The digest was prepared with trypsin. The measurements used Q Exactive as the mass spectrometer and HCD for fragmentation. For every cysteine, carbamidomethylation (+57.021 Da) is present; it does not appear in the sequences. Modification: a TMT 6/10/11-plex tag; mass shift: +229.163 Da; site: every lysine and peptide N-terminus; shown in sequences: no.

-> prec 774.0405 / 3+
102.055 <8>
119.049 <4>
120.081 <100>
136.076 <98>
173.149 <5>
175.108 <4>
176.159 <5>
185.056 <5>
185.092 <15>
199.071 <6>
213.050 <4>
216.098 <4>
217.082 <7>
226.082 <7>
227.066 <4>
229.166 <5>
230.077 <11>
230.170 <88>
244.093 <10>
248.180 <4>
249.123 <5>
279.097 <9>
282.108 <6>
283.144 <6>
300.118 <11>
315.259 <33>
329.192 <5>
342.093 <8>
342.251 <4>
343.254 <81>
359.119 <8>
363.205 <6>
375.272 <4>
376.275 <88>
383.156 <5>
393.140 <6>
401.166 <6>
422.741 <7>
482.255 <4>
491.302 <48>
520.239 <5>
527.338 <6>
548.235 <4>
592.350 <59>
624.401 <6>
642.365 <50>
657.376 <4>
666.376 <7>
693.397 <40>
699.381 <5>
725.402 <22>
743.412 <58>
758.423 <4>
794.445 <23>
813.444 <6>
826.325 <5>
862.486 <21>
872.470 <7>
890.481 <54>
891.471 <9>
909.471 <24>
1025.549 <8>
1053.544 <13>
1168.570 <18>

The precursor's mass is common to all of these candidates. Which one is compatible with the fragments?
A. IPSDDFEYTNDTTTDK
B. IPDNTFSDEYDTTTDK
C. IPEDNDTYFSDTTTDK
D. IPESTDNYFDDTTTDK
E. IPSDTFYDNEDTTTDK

IPSDTFYDNEDTTTDK, option E. Count the b and y ions that match: 9 for A, 7 for B, 7 for C, 8 for D and 13 for E.

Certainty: strong, 90%
What each peak is:
m/z 102.055: imm(E)
m/z 120.081: imm(F)
m/z 136.076: imm(Y)
m/z 185.092: int(PS)
m/z 199.071: int(DT-H2O)
m/z 216.098: int(NE-CO)
m/z 217.082: int(DT)
m/z 226.082: int(NE-H2O)
m/z 230.077: int(DN)
m/z 230.170: tag ion
m/z 244.093: int(NE)
m/z 249.123: int(TF)
m/z 279.097: int(YD)
m/z 282.108: int(PSD-H2O)
m/z 300.118: int(PSD)
m/z 315.259: a1
m/z 343.254: b1
m/z 359.119: int(DNE)
m/z 376.275: y1
m/z 393.140: int(YDN)
m/z 401.166: int(PSDT)
m/z 491.302: y2
m/z 527.338: b3
m/z 548.235: int(PSDTF)
m/z 592.350: y3
m/z 642.365: b4
m/z 693.397: y4
m/z 725.402: b5-H2O
m/z 743.412: b5
m/z 794.445: y5
m/z 862.486: a6
m/z 872.470: b6-H2O
m/z 890.481: b6
m/z 909.471: y6
m/z 1025.549: a7
m/z 1053.544: b7
m/z 1168.570: b8